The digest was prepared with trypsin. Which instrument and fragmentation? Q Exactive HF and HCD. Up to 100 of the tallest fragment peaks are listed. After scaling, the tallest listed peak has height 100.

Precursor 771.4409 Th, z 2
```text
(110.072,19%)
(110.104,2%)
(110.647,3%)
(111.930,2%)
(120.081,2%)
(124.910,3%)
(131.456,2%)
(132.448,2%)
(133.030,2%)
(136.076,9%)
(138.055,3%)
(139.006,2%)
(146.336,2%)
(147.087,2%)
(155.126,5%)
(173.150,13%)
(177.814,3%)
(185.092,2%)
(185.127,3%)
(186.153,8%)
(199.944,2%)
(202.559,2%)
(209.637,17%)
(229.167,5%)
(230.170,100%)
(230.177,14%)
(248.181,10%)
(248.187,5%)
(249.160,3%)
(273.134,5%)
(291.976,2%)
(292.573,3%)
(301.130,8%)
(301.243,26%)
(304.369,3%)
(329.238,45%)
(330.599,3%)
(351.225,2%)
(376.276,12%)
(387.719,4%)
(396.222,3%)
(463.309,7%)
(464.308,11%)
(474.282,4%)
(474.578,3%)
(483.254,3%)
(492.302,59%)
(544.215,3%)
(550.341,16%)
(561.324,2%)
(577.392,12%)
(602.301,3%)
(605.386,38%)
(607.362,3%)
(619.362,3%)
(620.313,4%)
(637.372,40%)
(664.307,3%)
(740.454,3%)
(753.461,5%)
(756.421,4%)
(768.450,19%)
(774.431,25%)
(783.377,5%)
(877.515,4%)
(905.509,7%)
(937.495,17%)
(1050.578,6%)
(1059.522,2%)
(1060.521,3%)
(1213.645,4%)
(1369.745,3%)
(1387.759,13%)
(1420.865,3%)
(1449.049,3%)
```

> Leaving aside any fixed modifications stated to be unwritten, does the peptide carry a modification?
Yes. On the peptide: a TMT 6/10/11-plex tag on the N-terminus and a TMT 6/10/11-plex tag on K9.

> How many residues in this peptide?
A total of 9 residues.

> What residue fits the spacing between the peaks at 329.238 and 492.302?
The gap amounts to 163.064; the matching residue is tyrosine (Y) at residue mass 163.063.

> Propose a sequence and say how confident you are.
1. (tmt)-VYIYHSSSK(tmt) (secure, 99%)

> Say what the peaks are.
110.072 H immonium; 136.076 Y immonium; 230.170 whole tag; 273.134 internal YH-CO; 301.130 internal YH; 301.243 a1+; 329.238 b1+; 376.276 y1+; 387.719 y5++; 463.309 y2+; 464.308 a2+; 492.302 b2+; 550.341 y3+; 577.392 a3+; 605.386 b3+; 619.362 y4-H2O+; 637.372 y4+; 740.454 a4+; 756.421 y5-H2O+; 768.450 b4+; 774.431 y5+; 877.515 a5+; 905.509 b5+; 937.495 y6+; 1050.578 y7+; 1213.645 y8+

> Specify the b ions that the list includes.
b1, b2, b3, b4 and b5.